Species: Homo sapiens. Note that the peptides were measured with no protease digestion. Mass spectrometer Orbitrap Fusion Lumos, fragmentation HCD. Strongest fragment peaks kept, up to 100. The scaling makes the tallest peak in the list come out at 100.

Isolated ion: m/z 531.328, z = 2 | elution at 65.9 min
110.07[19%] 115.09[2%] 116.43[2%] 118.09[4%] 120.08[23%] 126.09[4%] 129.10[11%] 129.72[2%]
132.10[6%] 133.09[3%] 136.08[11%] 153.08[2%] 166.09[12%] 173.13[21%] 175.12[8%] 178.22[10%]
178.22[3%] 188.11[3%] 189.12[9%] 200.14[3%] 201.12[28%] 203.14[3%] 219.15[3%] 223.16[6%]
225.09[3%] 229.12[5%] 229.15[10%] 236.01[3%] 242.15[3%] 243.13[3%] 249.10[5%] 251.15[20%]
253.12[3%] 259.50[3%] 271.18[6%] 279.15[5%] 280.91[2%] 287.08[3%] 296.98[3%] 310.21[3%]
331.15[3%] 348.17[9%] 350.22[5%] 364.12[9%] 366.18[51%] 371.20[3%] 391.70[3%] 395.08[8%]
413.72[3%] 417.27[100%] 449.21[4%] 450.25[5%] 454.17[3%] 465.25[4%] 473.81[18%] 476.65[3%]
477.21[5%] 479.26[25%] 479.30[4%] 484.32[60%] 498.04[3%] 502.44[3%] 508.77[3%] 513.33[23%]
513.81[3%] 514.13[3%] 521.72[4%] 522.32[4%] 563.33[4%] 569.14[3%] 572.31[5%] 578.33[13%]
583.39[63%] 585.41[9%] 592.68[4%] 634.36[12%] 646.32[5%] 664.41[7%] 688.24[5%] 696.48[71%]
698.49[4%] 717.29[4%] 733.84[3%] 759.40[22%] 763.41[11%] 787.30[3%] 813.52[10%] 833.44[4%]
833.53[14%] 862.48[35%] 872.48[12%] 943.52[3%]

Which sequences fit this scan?
* DIHLVPVLR, 0.99

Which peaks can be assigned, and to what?
110.07  imm. H
175.12  y1
201.12  a2
223.16  int. IH-CO
229.12  b2
251.15  int. IH
271.18  y2-NH3
310.21  int. LVP
348.17  b3-H2O
350.22  int. HLV
366.18  b3
417.27  y7++
473.81  y8++
479.26  b4
484.32  y4
578.33  b5
583.39  y5
696.48  y6
833.53  y7